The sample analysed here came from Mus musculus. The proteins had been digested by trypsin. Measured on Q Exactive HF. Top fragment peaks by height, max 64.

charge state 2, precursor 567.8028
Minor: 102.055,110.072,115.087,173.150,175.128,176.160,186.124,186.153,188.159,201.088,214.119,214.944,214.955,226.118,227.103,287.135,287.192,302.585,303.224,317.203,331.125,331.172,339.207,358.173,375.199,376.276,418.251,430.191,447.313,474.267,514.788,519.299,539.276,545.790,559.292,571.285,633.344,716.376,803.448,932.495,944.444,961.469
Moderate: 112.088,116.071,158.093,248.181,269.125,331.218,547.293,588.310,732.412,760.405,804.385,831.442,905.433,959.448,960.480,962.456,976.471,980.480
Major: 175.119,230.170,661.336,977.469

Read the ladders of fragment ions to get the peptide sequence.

A neutral mass of 1133.591 Da follows from the precursor at m/z 567.8028 with charge 2+.

The y-ion series, read from the C-terminus, with a start of 19.018 (water plus a proton):
y1 175.119: +156.101 = R
y3 375.199: +200.080 = a gap that fits A + E (order open)
y4 474.267: +99.068 = V
y5 588.310: +114.043 = N
y7 804.385: +216.075 = a gap that fits D + T, or E + S (order open)
Subtract the last y ion from the whole peptide (MH+): 330.21 = T with the terminal +229.16

For the b series, read from the N-terminus and start from a proton (1.007):
b1 331.218: +330.211 = T with the terminal +229.16
b2 418.251: +87.033 = S
b3 547.293: +129.042 = E
b4 661.336: +114.043 = N
b5 760.405: +99.069 = V
b6 831.442: +71.037 = A
b7 960.480: +129.038 = E
Spacing between the final b ion and MH+ minus water: 156.11 = R

Peptide match (tmt)-TSENVAER; calc. mass 1133.588 Da.

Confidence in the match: 0.99
Annotated peaks:
175.119 y1
661.336 b4
230.170 whole tag
760.405 b5
547.293 b3
158.093 y1-NH3
732.412 a5
588.310 y5
831.442 b6
804.385 y7
112.088 immonium R-NH3
331.218 b1
960.480 b7
303.224 a1
633.344 a4
418.251 b2
571.285 y5-NH3
287.135 y2-NH3
375.199 y3
358.173 y3-NH3
519.299 a3
331.125 int SEN
201.088 int AE
102.055 immonium E
559.292 p-NH3^2
803.448 a6
474.267 y4
214.119 int NV
430.191 int SENV
186.124 int NV-CO
932.495 a7